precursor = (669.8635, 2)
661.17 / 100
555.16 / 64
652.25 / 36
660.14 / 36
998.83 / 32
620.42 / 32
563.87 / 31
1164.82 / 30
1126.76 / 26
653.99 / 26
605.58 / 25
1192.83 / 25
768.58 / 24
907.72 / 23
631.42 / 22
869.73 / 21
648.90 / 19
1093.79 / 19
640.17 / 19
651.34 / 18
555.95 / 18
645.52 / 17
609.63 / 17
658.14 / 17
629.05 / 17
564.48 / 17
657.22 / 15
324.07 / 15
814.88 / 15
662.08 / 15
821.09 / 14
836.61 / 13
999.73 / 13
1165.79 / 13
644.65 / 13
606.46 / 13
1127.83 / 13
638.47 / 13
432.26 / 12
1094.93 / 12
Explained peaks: 631.42 -> y(5) | 768.58 -> y(6) | 869.73 -> y(7) | 998.83 -> y(8) | 1126.76 -> y(9) | 563.87 -> y(9)++ | 620.42 -> y(10)++ | 836.61 -> b(7) | 907.72 -> b(8) | 1093.79 -> b(9) | 1192.83 -> b(10) | 555.16 -> y(9)-H2O++ | 1164.82 -> a(10) | 661.17 -> p-H2O++ | 999.73 -> y(8) isotope | 1094.93 -> b(9) isotope | 1127.83 -> y(9) isotope
Peptide: VIQETHQAWVK
ID confidence: 0.99
PTMs: none | Mass error: +2.4 ppm | Intensity explained: 55% | Order not shown by the fragments: none

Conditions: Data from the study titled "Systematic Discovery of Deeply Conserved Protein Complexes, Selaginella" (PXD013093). The sample was prepared from Selaginella moellendorffii. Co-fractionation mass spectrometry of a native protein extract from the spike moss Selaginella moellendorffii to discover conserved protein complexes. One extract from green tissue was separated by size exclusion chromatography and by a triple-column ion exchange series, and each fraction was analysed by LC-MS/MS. The sample: run type: fraction series; material: green tissue; extract: native protein extract, size exclusion chromatography; fraction: SEC fraction 23. Enzyme: trypsin. Analysis was carried out on Orbitrap Fusion Lumos. The fragment scans are low resolution (about ±0.5 m/z).